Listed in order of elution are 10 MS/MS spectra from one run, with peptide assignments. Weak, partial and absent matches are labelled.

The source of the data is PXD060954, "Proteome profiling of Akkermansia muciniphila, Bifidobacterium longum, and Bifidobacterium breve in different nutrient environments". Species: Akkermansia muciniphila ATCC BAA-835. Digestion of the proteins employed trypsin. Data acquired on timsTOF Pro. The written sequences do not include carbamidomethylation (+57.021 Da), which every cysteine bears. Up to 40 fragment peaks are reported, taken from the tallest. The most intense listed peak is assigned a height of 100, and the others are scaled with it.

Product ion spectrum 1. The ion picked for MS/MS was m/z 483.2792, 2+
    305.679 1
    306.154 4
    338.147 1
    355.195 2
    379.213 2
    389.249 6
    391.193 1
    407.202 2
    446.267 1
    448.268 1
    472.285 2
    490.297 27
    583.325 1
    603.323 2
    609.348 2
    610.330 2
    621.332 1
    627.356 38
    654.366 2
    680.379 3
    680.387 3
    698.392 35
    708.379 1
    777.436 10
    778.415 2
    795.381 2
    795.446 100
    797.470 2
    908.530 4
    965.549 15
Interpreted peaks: 306.154 = internal PAH, 389.249 = y3, 407.202 = internal PAHT, 472.285 = y4-H2O, 490.297 = y4, 609.348 = y5-H2O, 610.330 = y5-NH3, 621.332 = internal PAHTIT, 627.356 = y5, 680.387 = y6-H2O, 698.392 = y6, 777.436 = y7-H2O, 778.415 = y7-NH3, 795.446 = y7, 908.530 = y8, 965.549 = precursor
Possible sequences:
- GLPAHTITR, firm
Calculated mass: 964.5454 Da; Neutral mass: 964.544 Da

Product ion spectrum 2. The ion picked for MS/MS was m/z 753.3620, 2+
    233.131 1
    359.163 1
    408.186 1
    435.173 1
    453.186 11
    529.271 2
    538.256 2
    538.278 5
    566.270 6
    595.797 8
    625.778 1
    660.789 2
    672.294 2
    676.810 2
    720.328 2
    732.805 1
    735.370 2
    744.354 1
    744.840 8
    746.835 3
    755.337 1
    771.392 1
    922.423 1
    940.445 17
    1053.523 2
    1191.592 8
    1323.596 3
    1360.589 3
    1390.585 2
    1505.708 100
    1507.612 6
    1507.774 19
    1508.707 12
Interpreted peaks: 435.173 = b3-H2O, 453.186 = b3, 529.271 = y4, 538.278 = a4, 566.270 = b4, 595.797 = y10++, 744.354 = precursor-H2O++, 744.840 = precursor-NH3++, 940.445 = y8, 1053.523 = y9, 1505.708 = precursor
Possible sequences:
- WEHLPANEQPER, good
Calculated mass: 1504.7059 Da; Neutral mass: 1504.709 Da

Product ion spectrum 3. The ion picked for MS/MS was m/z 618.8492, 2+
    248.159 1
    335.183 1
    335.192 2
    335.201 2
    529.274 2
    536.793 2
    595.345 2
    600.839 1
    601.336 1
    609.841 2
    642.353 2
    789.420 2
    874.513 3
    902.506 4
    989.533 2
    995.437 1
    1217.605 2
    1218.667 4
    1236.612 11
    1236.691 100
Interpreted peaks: 248.159 = y2, 335.192 = y3, 529.274 = b4, 536.793 = b9-H2O++, 595.345 = y5, 609.841 = precursor-H2O++, 642.353 = b5, 789.420 = b6, 874.513 = a7, 902.506 = b7, 989.533 = b8, 1236.691 = precursor
Possible sequences:
- KREDIFISTK, good
Calculated mass: 1235.6874 Da; Neutral mass: 1235.684 Da

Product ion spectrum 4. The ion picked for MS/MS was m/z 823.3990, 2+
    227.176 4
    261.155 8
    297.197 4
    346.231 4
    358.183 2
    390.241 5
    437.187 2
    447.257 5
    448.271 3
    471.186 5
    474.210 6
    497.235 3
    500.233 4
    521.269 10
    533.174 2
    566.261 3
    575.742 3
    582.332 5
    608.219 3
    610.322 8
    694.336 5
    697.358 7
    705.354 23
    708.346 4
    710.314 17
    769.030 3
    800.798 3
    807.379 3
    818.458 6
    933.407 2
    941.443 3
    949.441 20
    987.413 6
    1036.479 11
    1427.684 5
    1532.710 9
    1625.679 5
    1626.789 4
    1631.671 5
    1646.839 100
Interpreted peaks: 227.176 = b2, 261.155 = y2, 390.241 = b3, 447.257 = b4, 471.186 = internal YGYS, 497.235 = internal LYGY, 521.269 = y4, 582.332 = a5, 610.322 = b5, 697.358 = b6, 705.354 = y6, 710.314 = y12++, 941.443 = b8, 949.441 = y8, 1036.479 = y9, 1532.710 = y13
Possible sequences:
- ILYGYSPM(ox)PSPYNK, firm
Calculated mass: 1644.7858 Da; Neutral mass: 1644.783 Da

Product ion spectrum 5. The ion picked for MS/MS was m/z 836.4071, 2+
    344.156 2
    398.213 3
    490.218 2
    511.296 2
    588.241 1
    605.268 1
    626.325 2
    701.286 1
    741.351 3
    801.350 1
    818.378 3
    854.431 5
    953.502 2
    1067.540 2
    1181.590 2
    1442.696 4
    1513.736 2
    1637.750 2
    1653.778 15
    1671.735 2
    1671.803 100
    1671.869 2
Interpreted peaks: 344.156 = b4, 398.213 = y3, 511.296 = y4, 588.241 = b6-NH3, 605.268 = b6, 626.325 = y5, 741.351 = y6, 801.350 = b8-NH3, 818.378 = b8, 854.431 = y7, 953.502 = y8, 1067.540 = y9, 1181.590 = y10, 1442.696 = y12, 1513.736 = y13, 1671.803 = precursor
Possible sequences:
- TGANFNNVLDDIHNK, firm
Calculated mass: 1670.8012 Da; Neutral mass: 1670.800 Da

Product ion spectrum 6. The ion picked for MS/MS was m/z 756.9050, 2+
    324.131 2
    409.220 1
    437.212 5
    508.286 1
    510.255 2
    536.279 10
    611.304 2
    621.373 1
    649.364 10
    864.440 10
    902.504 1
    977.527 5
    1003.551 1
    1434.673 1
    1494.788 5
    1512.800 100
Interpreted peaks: 324.131 = b3, 409.220 = a4, 437.212 = b4, 508.286 = a5, 510.255 = y4, 536.279 = b5, 611.304 = y5, 621.373 = a6, 649.364 = b6, 864.440 = y8, 902.504 = b9, 977.527 = y9, 1003.551 = b10, 1512.800 = precursor
Possible sequences:
- HADLVLPGVTYAEK, good
Calculated mass: 1511.7984 Da; Neutral mass: 1511.795 Da

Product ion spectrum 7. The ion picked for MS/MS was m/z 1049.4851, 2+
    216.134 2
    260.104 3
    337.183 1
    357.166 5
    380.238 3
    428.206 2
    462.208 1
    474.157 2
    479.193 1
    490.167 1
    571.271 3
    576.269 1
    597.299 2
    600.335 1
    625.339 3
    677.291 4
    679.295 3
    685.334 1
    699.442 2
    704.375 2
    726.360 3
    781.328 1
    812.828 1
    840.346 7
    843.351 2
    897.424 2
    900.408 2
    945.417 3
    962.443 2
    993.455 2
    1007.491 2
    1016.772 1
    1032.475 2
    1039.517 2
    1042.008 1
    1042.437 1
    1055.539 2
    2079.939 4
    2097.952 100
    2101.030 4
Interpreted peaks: 479.193 = y4, 677.291 = y6, 840.346 = y7, 2097.952 = precursor
Possible sequences:
- IPCVFSQETPVYPTCDGK, tentative
Neutral mass: 2096.956 Da

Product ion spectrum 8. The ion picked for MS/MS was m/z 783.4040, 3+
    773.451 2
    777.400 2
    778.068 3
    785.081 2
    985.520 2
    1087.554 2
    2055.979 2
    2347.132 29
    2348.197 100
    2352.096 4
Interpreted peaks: 777.400 = precursor-H2O+++, 985.520 = y9, 1087.554 = b20++, 2055.979 = b19-NH3, 2348.197 = precursor
Possible sequences:
- KYGVNIVPEFDTPGHALSFTR, tentative
Neutral mass: 2347.190 Da

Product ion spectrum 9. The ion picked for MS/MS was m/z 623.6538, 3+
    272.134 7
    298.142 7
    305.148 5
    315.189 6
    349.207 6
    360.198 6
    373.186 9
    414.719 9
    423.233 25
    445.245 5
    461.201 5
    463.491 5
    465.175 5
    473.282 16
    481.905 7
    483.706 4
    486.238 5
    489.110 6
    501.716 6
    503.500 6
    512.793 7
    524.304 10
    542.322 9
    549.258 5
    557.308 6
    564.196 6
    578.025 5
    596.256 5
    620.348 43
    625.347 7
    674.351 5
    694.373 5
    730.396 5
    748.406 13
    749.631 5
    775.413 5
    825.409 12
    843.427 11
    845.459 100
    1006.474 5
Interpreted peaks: 272.134 = y2-NH3, 360.198 = y3, 373.186 = internal PQF, 414.719 = y7-NH3++, 423.233 = y7++, 461.201 = internal DTLM, 473.282 = y4, 524.304 = b5-H2O, 557.308 = internal PQFIA, 620.348 = y5, 748.406 = y6, 843.427 = b8-H2O, 845.459 = y7
Possible sequences:
- IVDTLMTSYPQFIANR, good
Calculated mass: 1867.9502 Da; Neutral mass: 1867.940 Da

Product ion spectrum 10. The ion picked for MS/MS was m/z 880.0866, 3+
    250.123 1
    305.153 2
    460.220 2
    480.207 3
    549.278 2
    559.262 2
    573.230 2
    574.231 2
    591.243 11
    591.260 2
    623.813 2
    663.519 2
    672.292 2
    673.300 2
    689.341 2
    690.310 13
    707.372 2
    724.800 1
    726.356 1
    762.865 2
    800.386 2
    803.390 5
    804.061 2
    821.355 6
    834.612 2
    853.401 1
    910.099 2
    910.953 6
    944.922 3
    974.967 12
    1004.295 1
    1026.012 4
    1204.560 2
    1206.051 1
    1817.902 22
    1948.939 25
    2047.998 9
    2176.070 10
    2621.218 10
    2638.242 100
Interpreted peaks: 460.220 = internal TMQV, 549.278 = y4, 573.230 = b5-H2O, 591.243 = b5, 623.813 = y11++, 672.292 = b6-H2O, 689.341 = y12++, 690.310 = b6, 803.390 = y21+++, 821.355 = b7, 974.967 = y17++, 1817.902 = y16, 1948.939 = y17, 2047.998 = y18, 2176.070 = y19, 2638.242 = precursor
Possible sequences:
- TETMQVMPELTMASHFVGVPYNR, good
Calculated mass: 2637.2390 Da; Neutral mass: 2637.238 Da